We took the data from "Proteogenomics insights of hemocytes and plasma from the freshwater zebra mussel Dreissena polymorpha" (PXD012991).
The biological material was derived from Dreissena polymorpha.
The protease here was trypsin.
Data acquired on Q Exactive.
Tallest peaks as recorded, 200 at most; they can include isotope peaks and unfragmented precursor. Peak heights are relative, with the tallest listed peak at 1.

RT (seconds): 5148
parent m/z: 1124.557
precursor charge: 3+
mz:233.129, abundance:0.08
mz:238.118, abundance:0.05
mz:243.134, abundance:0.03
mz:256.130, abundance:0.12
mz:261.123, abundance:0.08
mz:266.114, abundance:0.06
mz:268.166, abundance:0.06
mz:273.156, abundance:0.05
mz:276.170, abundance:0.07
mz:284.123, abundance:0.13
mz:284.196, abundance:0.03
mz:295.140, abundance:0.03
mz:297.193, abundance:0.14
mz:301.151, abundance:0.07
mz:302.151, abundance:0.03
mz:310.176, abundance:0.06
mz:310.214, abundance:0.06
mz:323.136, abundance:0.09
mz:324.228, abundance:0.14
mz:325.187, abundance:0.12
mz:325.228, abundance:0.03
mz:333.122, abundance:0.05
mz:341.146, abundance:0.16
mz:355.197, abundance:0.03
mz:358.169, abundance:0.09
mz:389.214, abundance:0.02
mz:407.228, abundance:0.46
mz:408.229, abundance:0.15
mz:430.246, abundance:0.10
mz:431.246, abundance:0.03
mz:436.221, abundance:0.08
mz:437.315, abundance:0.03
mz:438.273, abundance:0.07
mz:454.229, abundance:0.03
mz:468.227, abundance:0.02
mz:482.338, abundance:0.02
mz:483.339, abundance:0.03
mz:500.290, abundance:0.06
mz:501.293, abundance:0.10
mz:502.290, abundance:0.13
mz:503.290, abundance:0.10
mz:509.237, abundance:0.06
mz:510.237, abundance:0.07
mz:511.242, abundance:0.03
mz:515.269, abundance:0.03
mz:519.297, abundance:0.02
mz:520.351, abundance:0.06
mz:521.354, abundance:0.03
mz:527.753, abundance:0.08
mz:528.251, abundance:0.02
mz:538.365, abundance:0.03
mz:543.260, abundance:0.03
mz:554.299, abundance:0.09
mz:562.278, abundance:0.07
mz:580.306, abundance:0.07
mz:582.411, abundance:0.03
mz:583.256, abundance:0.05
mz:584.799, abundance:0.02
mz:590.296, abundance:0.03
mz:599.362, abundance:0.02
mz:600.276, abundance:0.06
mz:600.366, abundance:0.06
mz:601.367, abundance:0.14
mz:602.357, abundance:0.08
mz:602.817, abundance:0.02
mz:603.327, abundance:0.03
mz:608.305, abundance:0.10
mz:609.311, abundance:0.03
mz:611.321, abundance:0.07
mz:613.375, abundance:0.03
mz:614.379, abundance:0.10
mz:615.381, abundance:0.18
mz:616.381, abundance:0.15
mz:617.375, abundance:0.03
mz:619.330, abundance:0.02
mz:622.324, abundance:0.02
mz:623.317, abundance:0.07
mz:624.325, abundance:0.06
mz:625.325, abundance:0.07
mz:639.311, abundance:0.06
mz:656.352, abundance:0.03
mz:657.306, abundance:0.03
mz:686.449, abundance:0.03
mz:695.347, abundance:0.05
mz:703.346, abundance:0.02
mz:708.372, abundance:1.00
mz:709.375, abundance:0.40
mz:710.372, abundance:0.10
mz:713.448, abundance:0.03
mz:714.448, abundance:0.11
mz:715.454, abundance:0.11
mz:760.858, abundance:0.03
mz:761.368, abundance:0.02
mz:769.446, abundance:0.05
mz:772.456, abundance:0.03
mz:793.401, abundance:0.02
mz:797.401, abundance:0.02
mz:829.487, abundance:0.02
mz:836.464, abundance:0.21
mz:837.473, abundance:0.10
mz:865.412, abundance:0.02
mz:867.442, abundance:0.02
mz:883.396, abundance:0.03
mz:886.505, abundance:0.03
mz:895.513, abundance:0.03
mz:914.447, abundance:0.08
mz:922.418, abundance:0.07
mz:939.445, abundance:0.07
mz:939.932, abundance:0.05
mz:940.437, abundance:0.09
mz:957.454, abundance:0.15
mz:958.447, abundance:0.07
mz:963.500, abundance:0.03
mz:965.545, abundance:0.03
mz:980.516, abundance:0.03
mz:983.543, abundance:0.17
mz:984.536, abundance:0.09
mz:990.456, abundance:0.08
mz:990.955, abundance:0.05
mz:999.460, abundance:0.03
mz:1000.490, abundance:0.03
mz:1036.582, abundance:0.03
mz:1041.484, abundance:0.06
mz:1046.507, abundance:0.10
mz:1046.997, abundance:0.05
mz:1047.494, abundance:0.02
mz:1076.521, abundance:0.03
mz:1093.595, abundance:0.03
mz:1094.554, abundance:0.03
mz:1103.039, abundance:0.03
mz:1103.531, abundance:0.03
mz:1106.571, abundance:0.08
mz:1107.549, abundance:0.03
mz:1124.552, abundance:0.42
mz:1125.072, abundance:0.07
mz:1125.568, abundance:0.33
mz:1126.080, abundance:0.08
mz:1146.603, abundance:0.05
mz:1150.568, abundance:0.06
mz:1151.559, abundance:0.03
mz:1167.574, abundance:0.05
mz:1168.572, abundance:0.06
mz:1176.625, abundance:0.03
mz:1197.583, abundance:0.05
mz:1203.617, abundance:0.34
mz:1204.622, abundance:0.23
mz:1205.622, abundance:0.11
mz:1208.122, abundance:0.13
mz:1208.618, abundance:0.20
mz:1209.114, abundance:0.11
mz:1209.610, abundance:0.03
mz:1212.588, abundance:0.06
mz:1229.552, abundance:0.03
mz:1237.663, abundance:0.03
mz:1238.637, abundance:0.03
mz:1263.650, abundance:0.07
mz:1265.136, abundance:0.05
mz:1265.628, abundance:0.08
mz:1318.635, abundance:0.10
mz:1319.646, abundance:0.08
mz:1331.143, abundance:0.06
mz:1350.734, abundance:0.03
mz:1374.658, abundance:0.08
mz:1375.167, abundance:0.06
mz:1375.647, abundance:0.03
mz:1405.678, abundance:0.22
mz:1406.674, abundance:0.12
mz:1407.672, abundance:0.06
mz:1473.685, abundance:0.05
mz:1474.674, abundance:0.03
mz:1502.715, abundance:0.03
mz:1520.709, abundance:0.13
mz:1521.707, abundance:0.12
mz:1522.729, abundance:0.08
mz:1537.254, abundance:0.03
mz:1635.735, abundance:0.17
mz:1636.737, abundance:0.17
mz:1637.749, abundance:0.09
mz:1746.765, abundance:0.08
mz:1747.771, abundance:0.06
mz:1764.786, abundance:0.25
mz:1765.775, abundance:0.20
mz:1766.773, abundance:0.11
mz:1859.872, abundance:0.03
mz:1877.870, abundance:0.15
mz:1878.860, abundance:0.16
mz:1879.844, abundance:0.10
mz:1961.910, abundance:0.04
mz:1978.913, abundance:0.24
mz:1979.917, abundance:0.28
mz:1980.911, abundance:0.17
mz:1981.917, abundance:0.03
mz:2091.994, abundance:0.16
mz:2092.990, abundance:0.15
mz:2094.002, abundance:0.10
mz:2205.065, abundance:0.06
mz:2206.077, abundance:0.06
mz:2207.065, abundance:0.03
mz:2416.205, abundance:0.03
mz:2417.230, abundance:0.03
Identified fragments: 310.176 [y2]; 407.228 [y3]; 554.299 [y4]; 611.321 [y5]; 708.372 [y6]; 836.464 [y7]; 983.543 [y8]; 1146.603 [y9]; 1203.617 [y10]; 1318.635 [y11]; 1405.678 [y12]; 703.346 [y12 2+]; 1520.709 [y13]; 760.858 [y13 2+]; 1635.735 [y14]; 1764.786 [y15]; 1877.870 [y16]; 939.445 [y16 2+]; 1978.913 [y17]; 2091.994 [y18]; 1046.507 [y18 2+]; 2205.065 [y19]; 1103.039 [y19 2+]; 1208.122 [y21 2+]; 1265.136 [y22 2+]; 301.151 [b2]; 358.169 [b3]; 625.325 [b6]; 957.454 [b9]; 527.753 [b10 2+]; 1167.574 [b11]; 1502.715 [y13-H2O]; 1746.765 [y15-H2O]; 1859.872 [y16-H2O]; 1961.910 [y17-NH3]; 284.123 [b2-NH3]; 341.146 [b3-NH3]; 608.305 [b6-NH3]; 695.347 [b7-NH3]; 940.437 [b9-NH3]; 1150.568 [b11-NH3]; 1263.650 [b12-NH3]; 1076.521 [b20-NH3 2+]; 1522.729 [b28-H2O 2+]; 273.156 [a2]; 1124.552 [p 3+]; 233.129 [int. PY-CO]; 243.134 [int. LE]; 261.123 [int. PY]; 268.166 [int. PGL]; 276.170 [int. FK]; 302.151 [int. PGF]; 324.228 [int. PLL]; 325.187 [int. NPL]; 333.122 [int. SMN]; 355.197 [int. PGLS]; 430.246 [int. FKPG]; 437.315 [int. PLLL]; 438.273 [int. NPLL]; 408.229 [y3 iso1]; 431.246 [int. FKPG iso1]; 528.251 [b10 2+ iso1]; 609.311 [b6-NH3 iso1]; 709.375 [y6 iso1]; 710.372 [y6 iso2]; 837.473 [y7 iso1]; 1103.531 [y19 2+ iso1]; 1168.572 [b11 iso1]; 1204.622 [y10 iso1]; 1205.622 [y10 iso2]; 1208.618 [y21 2+ iso1]; 1209.114 [y21 2+ iso2]; 1209.610 [y21 2+ iso3]; 1265.628 [y22 2+ iso1]; 1319.646 [y11 iso1]; 1406.674 [y12 iso1]; 1407.672 [y12 iso2]; 1521.707 [y13 iso1]; 1636.737 [y14 iso1]; 1637.749 [y14 iso2]; 1747.771 [y15-H2O iso1]; 1765.775 [y15 iso1]; 1766.773 [y15 iso2]; 1878.860 [y16 iso1]; 1979.917 [y17 iso1]; 1980.911 [y17 iso2]; 1981.917 [y17 iso3]; 2092.990 [y18 iso1]; 2094.002 [y18 iso2]; 2206.077 [y19 iso1]; 2207.065 [y19 iso2]
Top candidate: (carb)-KEGPGLSMNPLLLTLEDDSDGYFKPGFPYK [0.80]; alternatively K(carb)EGPGLSMNPLLLTLEDDSDGYFKPGFPYK [0.10]